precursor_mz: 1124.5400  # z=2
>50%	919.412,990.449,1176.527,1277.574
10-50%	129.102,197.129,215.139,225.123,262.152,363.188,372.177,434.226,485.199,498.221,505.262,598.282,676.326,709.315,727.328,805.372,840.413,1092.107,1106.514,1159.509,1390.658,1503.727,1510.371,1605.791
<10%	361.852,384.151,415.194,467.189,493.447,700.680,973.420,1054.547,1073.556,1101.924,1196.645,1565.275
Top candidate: ELEGSQTLLTWANEGNAATDK
Confidence: 0.99
Modifications: none
Elemental formula: C95H150N26O37
Calculated mass: 2247.0655 Da
Precursor error: -0.0 ppm
Intensity explained: 67%
Residues the ladder does not order: E1-E3, G4-L8, G15-N16, T19-K21
Peak annotations: {"129.102": "y1-H2O+", "215.139": "a2+", "225.123": "b2-H2O+", "363.188": "y3+", "372.177": "b3+", "434.226": "y4+", "498.221": "b5-H2O+", "505.262": "y5+", "676.326": "y7+", "727.328": "b7-H2O+", "805.372": "y8+", "840.413": "b8-H2O+", "919.412": "y9+", "973.420": "y10-NH3+", "990.449": "y10+", "1054.547": "b10-H2O+", "1159.509": "y11-NH3+", "1176.527": "y11+", "1277.574": "y12+", "1390.658": "y13+"}

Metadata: Sample organism: Prevotella intermedia ATCC 25611 = DSM 20706. The sample: strain: ATCC 25611. Proteolysis: trypsin. Instrument = Orbitrap Fusion Lumos.